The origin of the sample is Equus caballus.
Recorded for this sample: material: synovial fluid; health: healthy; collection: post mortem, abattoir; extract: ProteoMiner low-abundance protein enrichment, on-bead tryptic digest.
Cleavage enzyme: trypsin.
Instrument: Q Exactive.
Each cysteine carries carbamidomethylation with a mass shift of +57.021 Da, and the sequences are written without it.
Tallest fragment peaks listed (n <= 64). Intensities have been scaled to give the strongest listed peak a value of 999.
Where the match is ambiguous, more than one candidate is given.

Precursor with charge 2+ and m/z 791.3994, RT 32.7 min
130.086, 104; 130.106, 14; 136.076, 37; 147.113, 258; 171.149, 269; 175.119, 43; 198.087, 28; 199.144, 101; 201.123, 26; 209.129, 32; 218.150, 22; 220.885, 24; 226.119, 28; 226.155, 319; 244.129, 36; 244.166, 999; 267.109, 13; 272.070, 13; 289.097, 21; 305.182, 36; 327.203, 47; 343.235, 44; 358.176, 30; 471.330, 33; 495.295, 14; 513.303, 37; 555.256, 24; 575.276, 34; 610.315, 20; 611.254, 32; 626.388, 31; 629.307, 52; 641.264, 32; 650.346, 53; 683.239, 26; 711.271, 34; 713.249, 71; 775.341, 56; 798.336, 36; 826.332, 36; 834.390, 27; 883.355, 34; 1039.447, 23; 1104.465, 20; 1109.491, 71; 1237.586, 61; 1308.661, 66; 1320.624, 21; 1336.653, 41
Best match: VVQCSDLGLDKVPK with an aluminium ion in place of three protons (+23.958 Da); the site is not settled
Chance of being right: 90%
Protein's organism: Equus caballus
Peak assignments:
130.086, 104 [y1-NH3]; 130.106, 14 [none]; 136.076, 37 [none]; 147.113, 258 [y1]; 171.149, 269 [a2]; 175.119, 43 [none]; 198.087, 28 [none]; 199.144, 101 [b2]; 201.123, 26 [none]; 209.129, 32 [none]; 218.150, 22 [none]; 220.885, 24 [none]; 226.119, 28 [none]; 226.155, 319 [y2-H2O]; 244.129, 36 [internal DK]; 244.166, 999 [y2]; 267.109, 13 [none]; 272.070, 13 [none]; 289.097, 21 [internal QC]; 305.182, 36 [none]; 327.203, 47 [b3]; 343.235, 44 [y3]; 358.176, 30 [none]; 471.330, 33 [y4]; 495.295, 14 [none]; 513.303, 37 [none]; 555.256, 24 [none]; 575.276, 34 [none]; 610.315, 20 [none]; 611.254, 32 [none]; 626.388, 31 [none]; 629.307, 52 [none]; 641.264, 32 [none]; 650.346, 53 [none]; 683.239, 26 [none]; 711.271, 34 [none]; 713.249, 71 [b6]; 775.341, 56 [none]; 798.336, 36 [a7]; 826.332, 36 [b7]; 834.390, 27 [none]; 883.355, 34 [b8]; 1039.447, 23 [none]; 1104.465, 20 [none]; 1109.491, 71 [none]; 1237.586, 61 [y11-H2O]; 1308.661, 66 [none]; 1320.624, 21 [b12-H2O]; 1336.653, 41 [none]